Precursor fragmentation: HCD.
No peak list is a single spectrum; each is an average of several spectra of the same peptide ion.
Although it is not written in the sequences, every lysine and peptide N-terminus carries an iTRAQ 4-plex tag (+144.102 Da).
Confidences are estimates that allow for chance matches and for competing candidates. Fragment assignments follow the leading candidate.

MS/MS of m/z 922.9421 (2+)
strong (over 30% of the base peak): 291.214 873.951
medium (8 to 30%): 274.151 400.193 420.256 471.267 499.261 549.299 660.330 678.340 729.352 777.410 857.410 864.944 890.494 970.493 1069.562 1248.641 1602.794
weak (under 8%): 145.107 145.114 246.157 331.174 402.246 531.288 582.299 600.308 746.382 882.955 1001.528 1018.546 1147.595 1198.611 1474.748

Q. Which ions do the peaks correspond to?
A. 145.107 -> cleaved tag, 246.157 -> a(1), 274.151 -> b(1), 291.214 -> y(1), 331.174 -> b(2), 400.193 -> b(3)-H3PO4, 402.246 -> y(2)-H2O, 420.256 -> y(2), 499.261 -> b(4)-H3PO4, 531.288 -> y(3)-H2O, 549.299 -> y(3), 600.308 -> b(5)-H3PO4, 660.330 -> y(4)-H2O, 678.340 -> y(4), 729.352 -> b(6)-H3PO4, 777.410 -> y(5), 857.410 -> b(7)-H3PO4, 873.951 -> prec-H3PO4++, 890.494 -> y(6), 970.493 -> b(8)-H3PO4, 1001.528 -> y(7)-NH3, 1018.546 -> y(7), 1069.562 -> b(9)-H3PO4, 1147.595 -> y(8), 1198.611 -> b(10)-H3PO4, 1248.641 -> y(9)

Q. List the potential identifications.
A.
* EGS(ph)VTEQLVEEEK, probability 98%

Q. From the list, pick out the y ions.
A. y1, y2, y3, y4, y5, y6, y7, y8 and y9.

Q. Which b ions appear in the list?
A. b1 and b2.

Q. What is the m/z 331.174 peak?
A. The ion observed at m/z 331.174 is b(2). It represents the first 2 residues (EG), charge 1+.